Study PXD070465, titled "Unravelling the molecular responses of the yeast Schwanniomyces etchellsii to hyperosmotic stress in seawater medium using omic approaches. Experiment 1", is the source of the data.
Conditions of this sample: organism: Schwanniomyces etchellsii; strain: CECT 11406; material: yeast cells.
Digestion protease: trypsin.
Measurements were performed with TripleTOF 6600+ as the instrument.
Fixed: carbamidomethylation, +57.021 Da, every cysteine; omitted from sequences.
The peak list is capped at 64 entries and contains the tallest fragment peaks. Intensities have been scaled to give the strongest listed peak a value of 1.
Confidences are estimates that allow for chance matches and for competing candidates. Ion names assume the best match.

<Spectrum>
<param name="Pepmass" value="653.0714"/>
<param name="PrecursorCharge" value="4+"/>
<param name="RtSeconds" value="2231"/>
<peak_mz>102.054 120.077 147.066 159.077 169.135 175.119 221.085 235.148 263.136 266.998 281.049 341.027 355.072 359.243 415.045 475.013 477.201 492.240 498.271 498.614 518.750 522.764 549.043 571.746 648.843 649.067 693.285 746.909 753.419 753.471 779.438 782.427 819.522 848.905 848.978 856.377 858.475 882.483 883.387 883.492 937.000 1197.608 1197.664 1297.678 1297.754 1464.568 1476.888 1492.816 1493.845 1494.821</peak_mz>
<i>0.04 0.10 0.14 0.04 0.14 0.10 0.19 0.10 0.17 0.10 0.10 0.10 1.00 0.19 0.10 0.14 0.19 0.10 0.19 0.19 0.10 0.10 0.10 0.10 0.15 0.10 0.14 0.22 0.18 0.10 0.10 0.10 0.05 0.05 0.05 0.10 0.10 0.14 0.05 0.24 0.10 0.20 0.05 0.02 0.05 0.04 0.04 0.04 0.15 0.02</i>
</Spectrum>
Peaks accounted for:
m/z 175.12: y1 +R
m/z 359.24: y3 +AL
m/z 882.48: y8
m/z 1197.61: y11 +DSI
m/z 648.84: y12(2+) +V
m/z 1492.82: y14 +PV
m/z 746.91: y14(2+)
m/z 498.27: y14(3+)
m/z 782.43: y15(2+) +A
m/z 263.14: b2 +VY
m/z 235.15: a2
m/z 477.20: internal PTYD
m/z 102.05: Imm-E
Suggested sequence: VYPTYDFCAPVVDSIEGVTHALR - 90%
Modifications: only the fixed ones; Molecular formula: C118H177N29O36S; Matched intensity: 29%; Bonds covered: 8 of 22; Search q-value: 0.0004; Observed mass: 2608.256 Da